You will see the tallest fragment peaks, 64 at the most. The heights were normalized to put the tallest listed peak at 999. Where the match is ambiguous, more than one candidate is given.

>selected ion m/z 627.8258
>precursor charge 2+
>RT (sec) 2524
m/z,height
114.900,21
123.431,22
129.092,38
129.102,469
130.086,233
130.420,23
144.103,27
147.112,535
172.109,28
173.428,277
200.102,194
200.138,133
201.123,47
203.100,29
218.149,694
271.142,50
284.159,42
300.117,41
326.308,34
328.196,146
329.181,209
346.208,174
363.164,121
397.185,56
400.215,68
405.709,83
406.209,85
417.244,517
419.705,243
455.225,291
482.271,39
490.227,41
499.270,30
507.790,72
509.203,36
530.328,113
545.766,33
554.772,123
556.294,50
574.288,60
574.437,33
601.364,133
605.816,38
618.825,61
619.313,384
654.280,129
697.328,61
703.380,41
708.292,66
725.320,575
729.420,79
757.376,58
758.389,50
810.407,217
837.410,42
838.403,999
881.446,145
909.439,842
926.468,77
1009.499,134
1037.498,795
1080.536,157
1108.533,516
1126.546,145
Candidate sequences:
1) (pyro)-QEREQAIAQAK, probability 0.99
Modified residues: cyclisation to pyroglutamate on the N-terminus
Error: +0.5 ppm
Share of listed intensity explained: 87%
Bond coverage: 9 of 10
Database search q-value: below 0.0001
Protein: Tryptophanase (ABID13_005285, A0A3E2VBV3)
Position in protein: 24-34
Residues the ladder does not order: Q1-E2
Peak assignments: 147.112 [y1] | 218.149 [y2] | 346.208 [y3] | 417.244 [y4] | 530.328 [y5] | 601.364 [y6] | 729.420 [y7] | 507.790 [y9^2] | 397.185 [b3] | 654.280 [b5] | 725.320 [b6] | 363.164 [b6^2] | 838.403 [b7] | 419.705 [b7^2] | 909.439 [b8] | 455.225 [b8^2] | 1037.498 [b9] | 1108.533 [b10] | 554.772 [b10^2] | 129.102 [y1-18] | 130.086 [y1-17] | 200.138 [y2-18] | 201.123 [y2-17] | 328.196 [y3-18] | 329.181 [y3-17] | 400.215 [y4-17] | 499.270 [y9-17^2] | 509.203 [b4-17] | 708.292 [b6-17] | 545.766 [b10-18^2] | 697.328 [a6] | 810.407 [a7] | 881.446 [a8] | 1009.499 [a9] | 1080.536 [a10] | 618.825 [parent-18^2] | 619.313 [parent-17^2] | 172.109 [QA-28 internal] | 200.102 [QA internal]

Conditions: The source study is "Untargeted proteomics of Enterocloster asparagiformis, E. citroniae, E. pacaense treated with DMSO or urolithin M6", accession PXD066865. Recorded for this sample: material: cell lysate; treatment: vehicle (DMSO); time: 4 h. The digest was prepared with trypsin. Analysis was carried out on Orbitrap Fusion.